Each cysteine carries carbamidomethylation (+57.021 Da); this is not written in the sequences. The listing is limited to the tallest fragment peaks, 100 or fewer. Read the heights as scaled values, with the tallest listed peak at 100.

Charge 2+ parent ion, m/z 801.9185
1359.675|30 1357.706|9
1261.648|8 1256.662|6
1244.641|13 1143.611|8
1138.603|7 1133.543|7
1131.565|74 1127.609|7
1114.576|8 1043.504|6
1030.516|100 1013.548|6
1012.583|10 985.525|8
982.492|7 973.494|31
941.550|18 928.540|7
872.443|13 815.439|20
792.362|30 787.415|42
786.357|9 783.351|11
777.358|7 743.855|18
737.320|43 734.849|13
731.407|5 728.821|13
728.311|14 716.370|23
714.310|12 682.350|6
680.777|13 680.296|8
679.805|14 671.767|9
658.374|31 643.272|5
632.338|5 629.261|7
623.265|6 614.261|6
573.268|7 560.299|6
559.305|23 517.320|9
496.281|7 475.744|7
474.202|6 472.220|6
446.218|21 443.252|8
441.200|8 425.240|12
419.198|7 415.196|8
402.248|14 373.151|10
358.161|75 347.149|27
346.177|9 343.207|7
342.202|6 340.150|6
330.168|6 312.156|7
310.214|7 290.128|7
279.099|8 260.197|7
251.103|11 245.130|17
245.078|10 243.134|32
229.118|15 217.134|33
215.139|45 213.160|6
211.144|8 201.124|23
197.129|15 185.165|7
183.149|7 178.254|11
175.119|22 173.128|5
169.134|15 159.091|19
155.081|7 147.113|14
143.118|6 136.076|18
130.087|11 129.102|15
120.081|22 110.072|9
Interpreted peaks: 175.119 -> y1 +R, 343.207 -> y3 +PA, 815.439 -> y7, 872.443 -> y8 +G, 985.525 -> y9 +I, 1114.576 -> y10 +E, 1261.648 -> y11 +F, 229.118 -> b2 +DL, 342.202 -> b3 +I, 731.407 -> b6 +FEI, 1357.706 -> b12, 201.124 -> a2, 120.081 -> imm F
Leading candidate: DLIFEIGTEEIPAR
Match confidence: 90%
Chemical formula: C72H115N17O24
Calculated monoisotopic mass: 1601.8301 Da
Observed mass: 1601.822 Da
Likely interfering peptide: PFTEDAPIVDAWLK, 2+, precursor 801.41. Ions: 147.113 -> y1, 245.130 -> b2, 260.197 -> y2, 346.177 -> b3, 632.338 -> y5, 941.550 -> y8, 1012.583 -> y9, 1127.609 -> y10, 1256.662 -> y11

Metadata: The biological source of the sample is Moorella thermoacetica ATCC 39073. The sample: strain: ATCC 39073. Digestion enzyme: trypsin. Spectra from Orbitrap Fusion Lumos, fragmentation method HCD.